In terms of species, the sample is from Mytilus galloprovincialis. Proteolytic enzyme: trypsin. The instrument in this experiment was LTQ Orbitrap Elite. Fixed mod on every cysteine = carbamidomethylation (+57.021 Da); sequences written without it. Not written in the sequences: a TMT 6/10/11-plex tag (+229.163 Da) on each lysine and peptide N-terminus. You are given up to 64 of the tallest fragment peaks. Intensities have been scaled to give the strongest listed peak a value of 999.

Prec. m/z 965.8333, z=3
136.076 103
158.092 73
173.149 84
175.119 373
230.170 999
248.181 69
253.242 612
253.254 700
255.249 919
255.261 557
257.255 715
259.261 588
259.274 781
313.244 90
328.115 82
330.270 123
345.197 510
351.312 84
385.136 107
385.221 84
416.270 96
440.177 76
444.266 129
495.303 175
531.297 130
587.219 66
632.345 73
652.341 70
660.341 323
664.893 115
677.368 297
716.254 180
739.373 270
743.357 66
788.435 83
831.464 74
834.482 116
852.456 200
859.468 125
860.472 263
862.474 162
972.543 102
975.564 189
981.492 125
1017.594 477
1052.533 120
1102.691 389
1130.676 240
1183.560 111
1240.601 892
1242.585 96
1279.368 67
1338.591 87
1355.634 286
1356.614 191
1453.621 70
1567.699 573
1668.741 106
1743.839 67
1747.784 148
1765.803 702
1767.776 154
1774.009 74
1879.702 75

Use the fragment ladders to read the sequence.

Precursor record: m/z 965.8333 | charge 3+ | neutral mass 2894.478 Da.

y ladder, starting at 19.018 for water plus a proton, read from the C-terminus:
y1 175.119: +156.101 = R
y? 652.341: +477.222 = an unassigned stretch
y? 739.373: +87.032 = S
y? 852.456: +113.083 = L/I
y? 981.492: +129.036 = E
y? 1052.533: +71.041 = A
y? 1183.560: +131.027 = M
y? 1240.601: +57.041 = G
y? 1355.634: +115.033 = D
y? 1567.699: +212.065 = a gap that may be D + P (this step gives no order)
y? 1668.741: +101.042 = T
y? 1765.803: +97.062 = P
Delta (MH+ - last y): 1129.68 = an unassigned stretch

b series (read from the N-terminus; start 1.007, a proton):
b1 345.197: +344.190 = D with the terminal +229.16
b2 444.266: +99.069 = V
b3 531.297: +87.031 = S
b4 660.341: +129.044 = E
b5 1017.594: +357.253 = K(+229.16)
b6 1130.676: +113.082 = L/I

Reading, N- to C-terminus: DVSEKLPT(212.065 Da)DGMAELS(477.222 Da)R (unresolved stretches are given as masses). Each L may be isoleucine.

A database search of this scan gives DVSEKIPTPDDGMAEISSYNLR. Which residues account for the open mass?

Gap 212.065 -> PD (212.080)
Gap 477.222 -> SYNL (477.222)
The peptide's calculated mass is 2894.474 Da.

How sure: 0.99
Fragment assignments:
- y1, 175.119
- y5, 652.341
- y6, 739.373
- y7, 852.456
- y8, 981.492
- y9, 1052.533
- y10, 1183.560
- y11, 1240.601
- y12, 1355.634
- y14, 1567.699
- y15, 1668.741
- y16, 1765.803
- b1, 345.197
- b2, 444.266
- b3, 531.297
- b4, 660.341
- b5, 1017.594
- b6, 1130.676
- b8(2+), 664.893
- y1-NH3, 158.092
- y3-NH3, 385.221
- y12-NH3, 1338.591
- y13-NH3, 1453.621
- y16-H2O, 1747.784
- a2, 416.270
- a4, 632.345
- a6, 1102.691
- internal-PDD, 328.115
- internal-PDDG, 385.136
- imm. Y, 136.076
- cleaved tag, 230.170